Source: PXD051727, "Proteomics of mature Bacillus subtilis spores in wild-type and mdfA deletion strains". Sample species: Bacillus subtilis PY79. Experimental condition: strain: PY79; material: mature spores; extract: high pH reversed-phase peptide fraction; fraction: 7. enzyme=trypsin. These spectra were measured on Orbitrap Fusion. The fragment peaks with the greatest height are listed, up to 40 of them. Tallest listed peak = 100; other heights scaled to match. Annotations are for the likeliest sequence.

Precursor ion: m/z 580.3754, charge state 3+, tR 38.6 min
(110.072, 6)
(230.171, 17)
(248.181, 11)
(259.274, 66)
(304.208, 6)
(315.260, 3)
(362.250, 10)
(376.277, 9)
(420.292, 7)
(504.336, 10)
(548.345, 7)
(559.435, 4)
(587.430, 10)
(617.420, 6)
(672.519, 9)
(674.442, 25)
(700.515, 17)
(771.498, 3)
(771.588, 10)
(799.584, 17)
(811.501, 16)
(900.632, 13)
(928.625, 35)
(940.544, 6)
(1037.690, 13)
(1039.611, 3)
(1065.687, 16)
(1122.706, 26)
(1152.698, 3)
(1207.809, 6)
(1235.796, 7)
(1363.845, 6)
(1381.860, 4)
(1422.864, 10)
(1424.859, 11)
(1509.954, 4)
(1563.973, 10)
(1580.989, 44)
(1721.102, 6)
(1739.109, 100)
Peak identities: precursor = 1739.109, b4 = 928.625, b6 = 1122.706, y4 = 674.442, b3 = 799.584, b2 = 700.515, intact tag = 230.171, y5 = 811.501, b5 = 1065.687, a5 = 1037.690, a4 = 900.632, y2 = 504.336, a3 = 771.588, b1 = 587.430, a2 = 672.519, y1 = 376.277, b7 = 1235.796, Imm-H = 110.072, y3 = 617.420, y6 = 940.544, b8 = 1363.845, a1 = 559.435, y8 = 1152.698, y7 = 1039.611
Rank 1: [+229.1629]-K[+229.1629]LVEHGLQK[+229.1629], very strong
Modifications: a TMT 6/10/11-plex tag on the N-terminus, a TMT 6/10/11-plex tag on K1 and a TMT 6/10/11-plex tag on K9; Elemental formula: C71[13C]12H142N17[15N]3O19; Precursor error: -1.7 ppm; Backbone bonds with an ion: 8 of 8; From protein: Surfactin synthase subunit 2 (srfAB, Q04747); Position in protein: 506-514; Organism: Bacillus subtilis; Observed mass: 1738.104 Da